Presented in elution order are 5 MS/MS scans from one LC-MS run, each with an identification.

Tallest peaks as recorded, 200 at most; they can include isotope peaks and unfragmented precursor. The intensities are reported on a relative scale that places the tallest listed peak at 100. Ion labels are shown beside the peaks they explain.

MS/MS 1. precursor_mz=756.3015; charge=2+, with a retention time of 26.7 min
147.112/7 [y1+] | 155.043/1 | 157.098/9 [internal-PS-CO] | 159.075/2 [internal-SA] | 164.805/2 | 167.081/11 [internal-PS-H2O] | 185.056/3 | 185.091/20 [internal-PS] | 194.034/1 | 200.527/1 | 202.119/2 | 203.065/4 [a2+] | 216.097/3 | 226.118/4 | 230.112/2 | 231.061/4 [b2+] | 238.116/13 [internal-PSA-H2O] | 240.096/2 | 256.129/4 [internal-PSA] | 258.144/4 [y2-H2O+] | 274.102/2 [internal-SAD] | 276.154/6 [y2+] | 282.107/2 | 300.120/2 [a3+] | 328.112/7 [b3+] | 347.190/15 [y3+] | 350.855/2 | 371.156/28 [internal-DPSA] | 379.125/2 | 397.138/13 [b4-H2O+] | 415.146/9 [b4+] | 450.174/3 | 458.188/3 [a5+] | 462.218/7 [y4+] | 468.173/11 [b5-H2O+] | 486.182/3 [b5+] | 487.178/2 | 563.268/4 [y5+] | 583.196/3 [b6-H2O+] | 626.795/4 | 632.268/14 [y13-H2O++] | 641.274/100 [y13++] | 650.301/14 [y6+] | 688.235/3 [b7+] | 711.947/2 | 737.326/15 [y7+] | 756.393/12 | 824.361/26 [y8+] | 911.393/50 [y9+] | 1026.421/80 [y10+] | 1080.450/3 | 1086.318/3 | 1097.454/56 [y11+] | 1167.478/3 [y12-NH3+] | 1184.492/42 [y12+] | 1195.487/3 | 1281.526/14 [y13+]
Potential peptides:
  DDPSADSSSSTDAEK | 0.99
Theoretical neutral mass: 1510.5907 Da
Share of listed intensity explained: 91%
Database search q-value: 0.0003
Neutral mass: 1510.588 Da

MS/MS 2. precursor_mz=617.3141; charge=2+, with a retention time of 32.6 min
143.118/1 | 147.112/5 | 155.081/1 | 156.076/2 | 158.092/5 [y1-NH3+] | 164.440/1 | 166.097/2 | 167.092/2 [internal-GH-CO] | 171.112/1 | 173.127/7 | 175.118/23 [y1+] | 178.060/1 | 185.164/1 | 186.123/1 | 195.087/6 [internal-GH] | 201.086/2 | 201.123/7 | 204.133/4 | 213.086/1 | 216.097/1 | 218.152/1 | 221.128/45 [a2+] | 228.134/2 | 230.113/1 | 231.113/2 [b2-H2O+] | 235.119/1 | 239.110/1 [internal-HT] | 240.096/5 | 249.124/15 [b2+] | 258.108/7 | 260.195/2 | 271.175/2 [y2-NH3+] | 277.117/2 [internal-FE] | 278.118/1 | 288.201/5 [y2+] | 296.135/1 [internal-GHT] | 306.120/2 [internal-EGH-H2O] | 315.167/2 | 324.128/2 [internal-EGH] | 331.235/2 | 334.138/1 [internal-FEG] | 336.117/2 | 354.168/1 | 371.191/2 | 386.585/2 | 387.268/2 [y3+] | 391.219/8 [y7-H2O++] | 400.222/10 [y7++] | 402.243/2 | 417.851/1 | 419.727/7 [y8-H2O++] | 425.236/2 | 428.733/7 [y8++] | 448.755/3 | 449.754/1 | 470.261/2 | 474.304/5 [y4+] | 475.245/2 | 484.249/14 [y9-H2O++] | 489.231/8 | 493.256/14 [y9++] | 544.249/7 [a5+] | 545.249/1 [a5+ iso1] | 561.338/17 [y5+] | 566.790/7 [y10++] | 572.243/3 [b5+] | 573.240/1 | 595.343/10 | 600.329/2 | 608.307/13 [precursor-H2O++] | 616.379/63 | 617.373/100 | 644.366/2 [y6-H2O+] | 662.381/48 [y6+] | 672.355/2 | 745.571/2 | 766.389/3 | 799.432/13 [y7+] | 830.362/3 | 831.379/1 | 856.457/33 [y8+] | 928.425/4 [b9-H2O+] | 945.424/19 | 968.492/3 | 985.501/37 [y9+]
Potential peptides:
  TFEGHTSSVLR | 0.99
Theoretical neutral mass: 1232.6149 Da
Share of listed intensity explained: 55%
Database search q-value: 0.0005
Neutral mass: 1232.614 Da

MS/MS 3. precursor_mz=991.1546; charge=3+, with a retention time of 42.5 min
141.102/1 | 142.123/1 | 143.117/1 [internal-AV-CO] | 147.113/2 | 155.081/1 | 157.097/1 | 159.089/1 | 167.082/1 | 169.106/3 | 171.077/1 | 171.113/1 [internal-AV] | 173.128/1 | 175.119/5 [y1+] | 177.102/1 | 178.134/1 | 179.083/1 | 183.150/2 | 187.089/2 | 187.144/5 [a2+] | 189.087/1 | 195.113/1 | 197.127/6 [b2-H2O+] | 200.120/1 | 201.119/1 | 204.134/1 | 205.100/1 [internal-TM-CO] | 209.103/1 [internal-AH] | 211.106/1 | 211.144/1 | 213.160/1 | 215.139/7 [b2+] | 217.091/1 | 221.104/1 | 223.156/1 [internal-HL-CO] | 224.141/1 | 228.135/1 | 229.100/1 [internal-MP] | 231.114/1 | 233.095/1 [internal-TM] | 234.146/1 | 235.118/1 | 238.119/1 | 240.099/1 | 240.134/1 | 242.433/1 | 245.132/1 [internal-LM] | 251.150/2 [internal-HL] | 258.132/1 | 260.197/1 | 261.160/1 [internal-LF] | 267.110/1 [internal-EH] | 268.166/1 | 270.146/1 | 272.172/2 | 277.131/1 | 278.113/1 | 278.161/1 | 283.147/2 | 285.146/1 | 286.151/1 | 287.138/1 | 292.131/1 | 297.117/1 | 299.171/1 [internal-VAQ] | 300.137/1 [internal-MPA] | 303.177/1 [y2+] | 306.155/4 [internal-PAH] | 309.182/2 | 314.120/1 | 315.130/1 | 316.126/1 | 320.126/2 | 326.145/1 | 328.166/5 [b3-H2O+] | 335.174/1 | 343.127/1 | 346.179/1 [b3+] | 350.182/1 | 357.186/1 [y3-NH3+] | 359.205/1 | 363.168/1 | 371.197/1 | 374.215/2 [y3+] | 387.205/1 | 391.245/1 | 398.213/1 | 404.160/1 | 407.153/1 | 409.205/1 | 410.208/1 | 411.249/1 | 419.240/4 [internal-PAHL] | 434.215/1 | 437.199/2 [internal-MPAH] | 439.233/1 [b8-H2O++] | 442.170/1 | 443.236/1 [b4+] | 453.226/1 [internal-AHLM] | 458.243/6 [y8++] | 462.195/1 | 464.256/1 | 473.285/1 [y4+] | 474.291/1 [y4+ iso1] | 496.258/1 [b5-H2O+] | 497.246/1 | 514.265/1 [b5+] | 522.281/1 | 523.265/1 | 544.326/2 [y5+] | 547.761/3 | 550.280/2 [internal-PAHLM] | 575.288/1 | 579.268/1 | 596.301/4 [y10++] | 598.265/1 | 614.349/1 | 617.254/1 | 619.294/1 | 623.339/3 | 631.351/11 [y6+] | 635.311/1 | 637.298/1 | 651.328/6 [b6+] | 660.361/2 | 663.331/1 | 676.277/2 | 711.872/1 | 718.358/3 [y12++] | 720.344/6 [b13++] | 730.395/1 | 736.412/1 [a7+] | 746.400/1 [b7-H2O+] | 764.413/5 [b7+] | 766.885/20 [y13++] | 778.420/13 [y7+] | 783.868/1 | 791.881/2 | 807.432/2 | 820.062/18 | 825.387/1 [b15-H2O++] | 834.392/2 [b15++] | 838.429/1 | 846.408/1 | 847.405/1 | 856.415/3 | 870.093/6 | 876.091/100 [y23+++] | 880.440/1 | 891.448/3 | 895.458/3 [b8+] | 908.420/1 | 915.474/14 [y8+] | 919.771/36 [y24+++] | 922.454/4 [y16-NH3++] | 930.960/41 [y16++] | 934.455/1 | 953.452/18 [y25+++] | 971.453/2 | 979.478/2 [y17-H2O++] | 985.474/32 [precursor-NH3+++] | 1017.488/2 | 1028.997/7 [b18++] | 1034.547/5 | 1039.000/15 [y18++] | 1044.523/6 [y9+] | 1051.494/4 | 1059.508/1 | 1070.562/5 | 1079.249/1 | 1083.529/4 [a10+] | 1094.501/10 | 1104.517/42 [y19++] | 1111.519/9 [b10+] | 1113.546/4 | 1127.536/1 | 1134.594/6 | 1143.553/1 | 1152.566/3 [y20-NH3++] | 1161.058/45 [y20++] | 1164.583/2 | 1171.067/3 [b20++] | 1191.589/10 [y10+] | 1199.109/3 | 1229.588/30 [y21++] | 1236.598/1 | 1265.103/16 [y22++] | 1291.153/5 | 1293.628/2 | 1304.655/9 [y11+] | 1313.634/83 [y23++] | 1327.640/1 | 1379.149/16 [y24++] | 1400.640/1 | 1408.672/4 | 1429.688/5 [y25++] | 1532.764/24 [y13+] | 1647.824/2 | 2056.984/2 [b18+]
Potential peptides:
  ITMPAHLMTDGRDPMLFEHFSAVAQR | 0.99
Theoretical neutral mass: 2970.4303 Da
Share of listed intensity explained: 81%
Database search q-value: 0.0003
Neutral mass: 2970.442 Da

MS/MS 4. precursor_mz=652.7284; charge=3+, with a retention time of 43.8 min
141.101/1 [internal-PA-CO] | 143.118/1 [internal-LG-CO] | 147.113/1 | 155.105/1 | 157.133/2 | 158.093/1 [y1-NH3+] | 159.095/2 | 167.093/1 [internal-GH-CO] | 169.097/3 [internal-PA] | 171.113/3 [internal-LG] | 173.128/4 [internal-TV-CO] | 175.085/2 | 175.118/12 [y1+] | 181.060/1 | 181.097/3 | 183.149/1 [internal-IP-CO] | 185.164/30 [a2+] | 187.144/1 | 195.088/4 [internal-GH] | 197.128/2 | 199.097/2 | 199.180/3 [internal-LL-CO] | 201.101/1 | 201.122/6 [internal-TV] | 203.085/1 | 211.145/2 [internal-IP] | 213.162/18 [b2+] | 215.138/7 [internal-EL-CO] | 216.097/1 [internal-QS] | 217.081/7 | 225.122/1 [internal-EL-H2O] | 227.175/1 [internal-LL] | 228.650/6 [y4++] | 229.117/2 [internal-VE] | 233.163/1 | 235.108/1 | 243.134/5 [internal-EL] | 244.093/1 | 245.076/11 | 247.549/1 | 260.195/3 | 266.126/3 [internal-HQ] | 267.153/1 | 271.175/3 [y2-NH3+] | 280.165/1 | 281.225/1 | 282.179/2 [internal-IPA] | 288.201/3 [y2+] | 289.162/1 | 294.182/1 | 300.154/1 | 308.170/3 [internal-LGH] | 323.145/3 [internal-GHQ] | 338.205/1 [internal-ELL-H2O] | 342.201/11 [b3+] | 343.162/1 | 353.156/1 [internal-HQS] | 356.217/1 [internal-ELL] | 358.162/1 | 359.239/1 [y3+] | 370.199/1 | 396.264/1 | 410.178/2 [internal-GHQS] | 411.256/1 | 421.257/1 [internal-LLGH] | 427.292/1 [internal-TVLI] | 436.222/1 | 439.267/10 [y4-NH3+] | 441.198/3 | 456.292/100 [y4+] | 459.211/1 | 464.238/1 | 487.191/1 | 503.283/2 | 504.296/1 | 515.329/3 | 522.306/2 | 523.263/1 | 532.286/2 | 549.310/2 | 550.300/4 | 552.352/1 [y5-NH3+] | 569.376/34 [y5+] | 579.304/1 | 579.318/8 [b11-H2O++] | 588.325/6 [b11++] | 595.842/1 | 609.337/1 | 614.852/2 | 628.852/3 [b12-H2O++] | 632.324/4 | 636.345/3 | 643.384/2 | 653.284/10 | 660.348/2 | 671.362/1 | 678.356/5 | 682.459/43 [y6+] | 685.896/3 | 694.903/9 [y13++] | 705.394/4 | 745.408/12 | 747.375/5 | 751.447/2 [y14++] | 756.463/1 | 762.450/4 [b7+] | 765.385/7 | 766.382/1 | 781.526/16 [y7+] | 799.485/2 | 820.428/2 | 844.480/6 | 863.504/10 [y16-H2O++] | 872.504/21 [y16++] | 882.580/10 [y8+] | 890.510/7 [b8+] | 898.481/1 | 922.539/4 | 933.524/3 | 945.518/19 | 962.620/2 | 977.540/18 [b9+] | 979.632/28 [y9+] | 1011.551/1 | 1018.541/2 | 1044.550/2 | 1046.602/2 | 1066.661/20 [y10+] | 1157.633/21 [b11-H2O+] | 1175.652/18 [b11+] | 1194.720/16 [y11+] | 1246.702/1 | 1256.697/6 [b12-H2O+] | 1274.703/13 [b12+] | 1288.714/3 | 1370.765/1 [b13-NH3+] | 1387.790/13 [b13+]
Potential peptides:
  LVELLGHQSPTVLIPALR | 0.99
Theoretical neutral mass: 1955.1568 Da
Share of listed intensity explained: 75%
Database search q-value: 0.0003
Neutral mass: 1955.163 Da

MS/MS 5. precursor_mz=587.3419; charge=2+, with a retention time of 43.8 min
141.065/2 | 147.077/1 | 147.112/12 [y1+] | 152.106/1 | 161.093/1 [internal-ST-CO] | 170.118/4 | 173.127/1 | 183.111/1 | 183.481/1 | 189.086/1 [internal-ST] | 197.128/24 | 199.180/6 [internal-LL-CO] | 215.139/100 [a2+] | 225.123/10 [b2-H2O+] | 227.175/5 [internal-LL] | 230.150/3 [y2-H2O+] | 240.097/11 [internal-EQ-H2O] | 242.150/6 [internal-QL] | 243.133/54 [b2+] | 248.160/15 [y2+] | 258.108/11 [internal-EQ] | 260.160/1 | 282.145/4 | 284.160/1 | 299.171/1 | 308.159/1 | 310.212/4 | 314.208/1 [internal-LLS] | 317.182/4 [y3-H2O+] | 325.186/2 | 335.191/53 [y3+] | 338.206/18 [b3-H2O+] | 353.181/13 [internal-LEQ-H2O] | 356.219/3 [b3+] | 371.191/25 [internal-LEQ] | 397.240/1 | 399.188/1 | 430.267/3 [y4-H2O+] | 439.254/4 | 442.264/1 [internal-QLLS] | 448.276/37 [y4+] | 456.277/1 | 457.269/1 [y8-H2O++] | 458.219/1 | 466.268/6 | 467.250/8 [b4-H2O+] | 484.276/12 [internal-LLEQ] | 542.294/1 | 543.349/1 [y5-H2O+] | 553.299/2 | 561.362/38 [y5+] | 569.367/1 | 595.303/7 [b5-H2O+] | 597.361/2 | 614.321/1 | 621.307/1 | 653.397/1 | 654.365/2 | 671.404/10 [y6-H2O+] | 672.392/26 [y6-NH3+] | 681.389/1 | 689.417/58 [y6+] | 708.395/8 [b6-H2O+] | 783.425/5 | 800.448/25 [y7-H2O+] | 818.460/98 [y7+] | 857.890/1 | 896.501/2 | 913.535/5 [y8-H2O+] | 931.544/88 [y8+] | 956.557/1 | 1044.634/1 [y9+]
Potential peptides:
  ELLEQLLSTK | 0.99
Theoretical neutral mass: 1172.6653 Da
Share of listed intensity explained: 90%
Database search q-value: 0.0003
Neutral mass: 1172.669 Da

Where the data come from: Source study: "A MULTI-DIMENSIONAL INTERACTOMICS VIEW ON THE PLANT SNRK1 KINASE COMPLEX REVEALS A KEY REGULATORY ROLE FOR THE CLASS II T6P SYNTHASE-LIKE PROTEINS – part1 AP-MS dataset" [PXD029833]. The specimen is from Arabidopsis thaliana. The peptides come from proteins digested with trypsin.